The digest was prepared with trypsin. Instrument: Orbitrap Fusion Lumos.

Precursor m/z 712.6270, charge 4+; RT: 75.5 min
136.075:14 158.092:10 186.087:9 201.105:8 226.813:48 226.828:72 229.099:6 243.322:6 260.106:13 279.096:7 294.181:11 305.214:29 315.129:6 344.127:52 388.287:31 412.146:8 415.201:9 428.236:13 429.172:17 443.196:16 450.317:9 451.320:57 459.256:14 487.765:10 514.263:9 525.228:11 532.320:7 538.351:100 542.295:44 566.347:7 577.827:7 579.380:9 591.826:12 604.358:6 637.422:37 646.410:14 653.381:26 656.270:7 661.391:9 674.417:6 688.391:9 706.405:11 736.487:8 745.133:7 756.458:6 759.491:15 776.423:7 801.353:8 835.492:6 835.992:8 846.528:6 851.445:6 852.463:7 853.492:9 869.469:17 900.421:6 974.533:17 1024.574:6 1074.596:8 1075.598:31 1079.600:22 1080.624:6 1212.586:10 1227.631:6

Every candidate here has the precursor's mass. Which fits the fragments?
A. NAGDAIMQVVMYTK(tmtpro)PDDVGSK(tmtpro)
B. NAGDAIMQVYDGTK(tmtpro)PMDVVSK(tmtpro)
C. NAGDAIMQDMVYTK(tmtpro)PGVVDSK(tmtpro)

Answer B: NAGDAIMQVYDGTK(tmtpro)PMDVVSK(tmtpro). Compare the matched b and y ions: 7 for A, 12 for B and 6 for C.

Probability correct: 99%
Fragment matches: 451.320 (y1), 538.351 (y2), 637.422 (y3), 736.487 (y4), 1079.600 (y7), 756.458 (y8²⁺), 835.492 (y10²⁺), 974.533 (y12²⁺), 186.087 (b2), 429.172 (b5), 801.353 (b8), 900.421 (b9), 412.146 (b5-NH3), 525.228 (b6-NH3), 656.270 (b7-NH3), 158.092 (a2), 315.129 (internal-AGDA), 344.127 (internal-PMD), 443.196 (internal-PMDV), 706.405 (internal-DGTK(tmtpro)), 776.423 (internal-K(tmtpro)PMD), 136.075 (Imm-Y), 305.214 (cleaved tag), 835.992 (y10²⁺ iso1)